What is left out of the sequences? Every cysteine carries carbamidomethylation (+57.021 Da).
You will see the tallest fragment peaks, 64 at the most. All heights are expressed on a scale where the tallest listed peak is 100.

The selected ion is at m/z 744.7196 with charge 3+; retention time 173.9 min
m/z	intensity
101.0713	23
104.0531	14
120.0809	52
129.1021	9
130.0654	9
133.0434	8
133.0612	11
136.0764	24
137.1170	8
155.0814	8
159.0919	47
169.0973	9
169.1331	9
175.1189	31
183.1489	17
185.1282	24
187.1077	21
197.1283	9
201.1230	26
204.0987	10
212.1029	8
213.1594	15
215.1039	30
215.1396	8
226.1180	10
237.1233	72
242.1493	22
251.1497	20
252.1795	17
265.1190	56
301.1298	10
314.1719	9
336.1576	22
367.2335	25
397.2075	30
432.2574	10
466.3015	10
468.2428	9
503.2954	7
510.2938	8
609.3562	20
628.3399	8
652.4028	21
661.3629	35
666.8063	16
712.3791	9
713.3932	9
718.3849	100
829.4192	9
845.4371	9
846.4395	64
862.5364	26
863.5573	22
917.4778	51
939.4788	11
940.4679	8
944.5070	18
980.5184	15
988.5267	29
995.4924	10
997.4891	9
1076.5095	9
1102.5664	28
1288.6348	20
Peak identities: 718.3849 (y(8)), 237.1233 (a(2)), 846.4395 (y(9)), 265.1190 (b(2)), 917.4778 (y(10)), 159.0919 (W immonium), 661.3629 (y(7)), 175.1189 (y(1)), 397.2075 (int. PALD), 988.5267 (y(11)), 1102.5664 (y(12)), 201.1230 (int. SL), 136.0764 (Y immonium), 185.1282 (int. AL), 101.0713 (Q immonium), 336.1576 (b(3)), 1288.6348 (y(13)), 944.5070 (b(9)), 213.1594 (int. LV), 301.1298 (int. WN), 432.2574 (y(4)), 845.4371 (b(8)), 829.4192 (y(9)-NH3), 169.0973 (int. AP), 510.2938 (int. PALDL), 503.2954 (y(5))
Interpretation: TYAPALDLVWNAAQGGTAGSLR (confident, 99%)
Modified residues: none | Bonds covered: 13 of 21 | Source protein: Ubiquitin carboxyl-terminal hydrolase 40 (USP40, Q9NVE5) | Protein's organism: Homo sapiens | Residues whose order the peaks leave open: T1-Y2, P4-L8, G16-T17, G19-L21

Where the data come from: The sample derives from Homo sapiens. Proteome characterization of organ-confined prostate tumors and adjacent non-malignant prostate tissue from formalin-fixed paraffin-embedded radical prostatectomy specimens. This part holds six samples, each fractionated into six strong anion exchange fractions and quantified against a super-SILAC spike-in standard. The sample: material: prostate tissue, FFPE radical prostatectomy; extract: whole cell protein extract, FASP digest; method: super-SILAC spike-in, SAX fractionation, Q Exactive. Protease for the digest: trypsin. The method of fragmentation was HCD.